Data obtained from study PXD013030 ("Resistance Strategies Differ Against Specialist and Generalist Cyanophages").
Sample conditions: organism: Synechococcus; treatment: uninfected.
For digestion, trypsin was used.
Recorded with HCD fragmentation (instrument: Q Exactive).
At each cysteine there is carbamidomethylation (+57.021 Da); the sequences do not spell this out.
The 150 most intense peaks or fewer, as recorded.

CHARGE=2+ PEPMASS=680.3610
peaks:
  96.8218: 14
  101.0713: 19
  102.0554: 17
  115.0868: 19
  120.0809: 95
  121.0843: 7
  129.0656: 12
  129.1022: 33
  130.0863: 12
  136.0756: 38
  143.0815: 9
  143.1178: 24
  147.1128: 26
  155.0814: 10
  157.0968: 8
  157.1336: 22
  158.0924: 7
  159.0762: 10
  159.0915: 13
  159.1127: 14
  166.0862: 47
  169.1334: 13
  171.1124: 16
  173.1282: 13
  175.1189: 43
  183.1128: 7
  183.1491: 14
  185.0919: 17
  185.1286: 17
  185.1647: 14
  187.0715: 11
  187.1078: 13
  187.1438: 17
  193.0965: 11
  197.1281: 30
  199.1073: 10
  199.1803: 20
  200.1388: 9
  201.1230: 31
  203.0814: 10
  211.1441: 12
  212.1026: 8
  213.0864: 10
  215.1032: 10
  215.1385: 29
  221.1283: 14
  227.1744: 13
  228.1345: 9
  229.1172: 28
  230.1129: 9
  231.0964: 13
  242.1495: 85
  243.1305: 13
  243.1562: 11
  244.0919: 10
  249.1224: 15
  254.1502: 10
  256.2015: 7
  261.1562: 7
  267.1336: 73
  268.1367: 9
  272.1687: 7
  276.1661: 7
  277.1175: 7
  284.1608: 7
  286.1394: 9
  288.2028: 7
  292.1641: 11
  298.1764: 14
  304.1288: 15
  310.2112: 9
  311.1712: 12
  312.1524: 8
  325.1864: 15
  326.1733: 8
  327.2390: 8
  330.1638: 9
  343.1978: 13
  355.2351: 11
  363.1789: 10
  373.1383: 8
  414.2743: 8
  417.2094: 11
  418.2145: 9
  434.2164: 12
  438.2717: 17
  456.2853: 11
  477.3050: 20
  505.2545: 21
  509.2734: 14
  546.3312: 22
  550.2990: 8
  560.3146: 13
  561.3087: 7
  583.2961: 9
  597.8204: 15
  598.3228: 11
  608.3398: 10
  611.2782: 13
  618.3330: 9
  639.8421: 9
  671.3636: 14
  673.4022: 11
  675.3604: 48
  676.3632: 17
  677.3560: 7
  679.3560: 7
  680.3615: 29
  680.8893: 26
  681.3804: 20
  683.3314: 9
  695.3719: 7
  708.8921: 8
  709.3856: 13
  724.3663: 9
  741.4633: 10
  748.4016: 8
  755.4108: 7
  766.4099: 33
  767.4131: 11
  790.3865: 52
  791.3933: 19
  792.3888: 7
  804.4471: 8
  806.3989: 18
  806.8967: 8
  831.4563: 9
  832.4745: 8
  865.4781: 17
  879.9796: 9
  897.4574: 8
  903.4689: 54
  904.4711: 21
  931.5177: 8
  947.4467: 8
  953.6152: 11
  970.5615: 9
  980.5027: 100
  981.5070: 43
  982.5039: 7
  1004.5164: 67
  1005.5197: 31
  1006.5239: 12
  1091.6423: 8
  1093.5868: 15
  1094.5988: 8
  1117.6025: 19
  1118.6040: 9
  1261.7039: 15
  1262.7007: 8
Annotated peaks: 166.0862 (y1), 267.1336 (y2), 197.1281 (b2), 298.1764 (b3), 509.2734 (b5), 608.3398 (b6), 695.3719 (b7), 766.4099 (b8), 865.4781 (b9), 980.5027 (b10), 1093.5868 (b11), 249.1224 (y2-H2O), 677.3560 (b7-H2O), 748.4016 (b8-H2O), 169.1334 (a2), 680.3615 (prec^2), 286.1394 (int AVD), 311.1712 (int PNV), 312.1524 (int DLT-H2O), 330.1638 (int DLT), 120.0809 (immonium F), 121.0843 (immonium F M+1), 268.1367 (y2 M+1), 767.4131 (b8 M+1), 981.5070 (b10 M+1), 982.5039 (b10 M+2), 1094.5988 (b11 M+1)
Peptide matches: {"VPTPNVSAVDLTF": "99%"}
Calculated monoisotopic mass: 1358.7082 Da
Cleavages seen: 10 of 12
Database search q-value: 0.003
Measured neutral mass: 1358.707 Da
Specificity: one end was not made by the enzyme